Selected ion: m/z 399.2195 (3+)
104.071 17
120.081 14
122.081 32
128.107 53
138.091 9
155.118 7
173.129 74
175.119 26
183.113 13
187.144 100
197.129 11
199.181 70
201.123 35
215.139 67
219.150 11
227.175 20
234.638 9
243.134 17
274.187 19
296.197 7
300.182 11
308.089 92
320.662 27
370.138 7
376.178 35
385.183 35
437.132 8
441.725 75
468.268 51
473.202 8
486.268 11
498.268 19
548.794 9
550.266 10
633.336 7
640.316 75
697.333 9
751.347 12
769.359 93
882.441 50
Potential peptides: {"VTLLEGDH[Carbamidomethyl]VR": 0.90}
Modified residues: carbamidomethylation on H8 | Theoretical neutral mass: 1194.6357 Da | Share of listed intensity explained: 76% | Bonds covered: 8 of 9 | From protein: Cold shock domain-containing protein E1 (CSDE1, O75534) | Position in protein: 308-317 | Observed mass: 1194.637 Da
Ion assignments:
y1	175.119
y2	274.187
y3	468.268
y3 2+	234.638
y5	640.316
y5 2+	320.662
y6	769.359
y6 2+	385.183
y7	882.441
y7 2+	441.725
y8 2+	498.268
y9 2+	548.794
b2	201.123
y6-H2O	751.347
y6-H2O 2+	376.178
b2-H2O	183.113
b3-H2O	296.197
a2	173.129
internal TL-CO	187.144
internal TL-H2O	197.129
internal LL-CO	199.181
internal TL	215.139
internal LL	227.175
internal LE	243.134

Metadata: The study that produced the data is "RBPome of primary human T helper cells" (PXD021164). The sample was obtained from Homo sapiens. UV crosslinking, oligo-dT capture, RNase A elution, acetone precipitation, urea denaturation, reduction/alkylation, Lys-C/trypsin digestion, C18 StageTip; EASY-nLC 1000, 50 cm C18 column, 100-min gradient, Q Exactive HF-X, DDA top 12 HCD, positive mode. Digestion: trypsin. Fragmentation was carried out by HCD.